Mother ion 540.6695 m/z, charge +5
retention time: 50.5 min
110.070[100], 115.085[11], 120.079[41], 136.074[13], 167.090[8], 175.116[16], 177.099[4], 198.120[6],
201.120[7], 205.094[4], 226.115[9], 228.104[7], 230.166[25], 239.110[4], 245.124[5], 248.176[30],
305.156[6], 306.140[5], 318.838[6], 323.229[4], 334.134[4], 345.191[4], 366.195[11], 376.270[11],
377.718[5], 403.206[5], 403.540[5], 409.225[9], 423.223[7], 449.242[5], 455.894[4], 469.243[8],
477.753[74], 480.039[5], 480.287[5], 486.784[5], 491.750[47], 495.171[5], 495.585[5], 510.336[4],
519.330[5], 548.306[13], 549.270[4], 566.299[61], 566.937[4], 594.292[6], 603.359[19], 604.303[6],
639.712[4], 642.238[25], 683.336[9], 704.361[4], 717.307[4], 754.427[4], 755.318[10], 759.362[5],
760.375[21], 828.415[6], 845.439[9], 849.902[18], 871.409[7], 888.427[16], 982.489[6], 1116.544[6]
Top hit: [TMT6plex]-ERLGC[Carbamidomethyl]HPQTGFADIQGHPFFR
Assignment confidence: secure, 99%
PTMs: a TMT 6/10/11-plex tag on the N-terminus and carbamidomethylation on C5
Calculated mass: 2698.3390 Da
Mass error: -10.3 ppm
Protein: Protein kinase C iota type (Prkci, Q62074)
Location: 502-522
Order not fixed by the main ion series: E1-C5, P7-Q8, T9-G10, G16-H17, P18-F20
Assignments: 110.070 immonium H, 120.079 immonium F, 175.116 y1, 177.099 int(GF-28), 198.120 int(PQ-28), 205.094 int(GF), 226.115 int(PQ), 230.166 intact tag, 245.124 int(PF), 305.156 y2-17, 306.140 int(TGF), 334.134 int(FAD), 403.206 b8^3, 403.540 b8^3 isotope, 423.223 b5^2, 455.894 b10^3, 491.750 b6^2, 549.270 y4-17, 566.299 y4, 566.937 b13^3, 594.292 y10^2, 604.303 b8^2, 683.336 b10^2, 760.375 y6, 828.415 b5-17, 845.439 b5, 849.902 b13^2, 871.409 y7-17, 888.427 y7, 982.489 b6, 1116.544 y9

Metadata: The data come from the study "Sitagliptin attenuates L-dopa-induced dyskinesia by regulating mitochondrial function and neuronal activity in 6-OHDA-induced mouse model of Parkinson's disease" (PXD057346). The sample under study is from Mus musculus. Experimental condition: run type: fraction series; material: striatum; mixed conditions: vehicle + L-dopa and sitagliptin + L-dopa; fraction: fraction 07. Protease for the digest: trypsin. The fragmentation method was HCD, and the measurements were made on Orbitrap Exploris 240.